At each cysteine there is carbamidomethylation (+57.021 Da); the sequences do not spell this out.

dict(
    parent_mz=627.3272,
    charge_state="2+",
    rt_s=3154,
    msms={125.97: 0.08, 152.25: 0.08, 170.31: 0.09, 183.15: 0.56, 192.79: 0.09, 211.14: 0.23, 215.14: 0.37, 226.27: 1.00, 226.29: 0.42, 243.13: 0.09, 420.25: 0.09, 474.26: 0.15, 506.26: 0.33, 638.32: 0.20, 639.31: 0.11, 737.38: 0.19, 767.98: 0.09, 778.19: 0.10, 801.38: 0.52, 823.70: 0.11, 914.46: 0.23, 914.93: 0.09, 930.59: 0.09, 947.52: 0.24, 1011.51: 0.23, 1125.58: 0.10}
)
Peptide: LEPLYAM[Oxidation]TATK
Certainty: very high, 99%
Other candidates: n/a
Modifications: oxidation on M7
Elemental formula: C56H92N12O18S
Precursor mass error: +2.0 ppm
Matched intensity: 45%
Protein match: Eukaryotic translation initiation factor 3 subunit A (CHLRE_13g564250v5, A0A2K3CZ51)
Taxon: Chlamydomonas reinhardtii
Order not fixed by the main ion series: L1-E2, A6-M7, T8-K11
Peak labels:
- 215.14: a2+
- 243.13: b2+
- 420.25: y4+
- 474.26: y9-CH4SO++
- 506.26: y9++
- 638.32: y6+
- 737.38: y7-CH4SO+
- 801.38: y7+
- 914.46: y8+
- 947.52: y9-CH4SO+
- 1011.51: y9+

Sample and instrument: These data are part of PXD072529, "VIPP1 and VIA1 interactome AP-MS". Organisms in this study: Synechocystis sp. PCC 6803 and Chlamydomonas reinhardtii. Experimental condition: extract: co-immunoprecipitation eluate, in-gel trypsin digest. Proteolysis: trypsin. The method of fragmentation was HCD.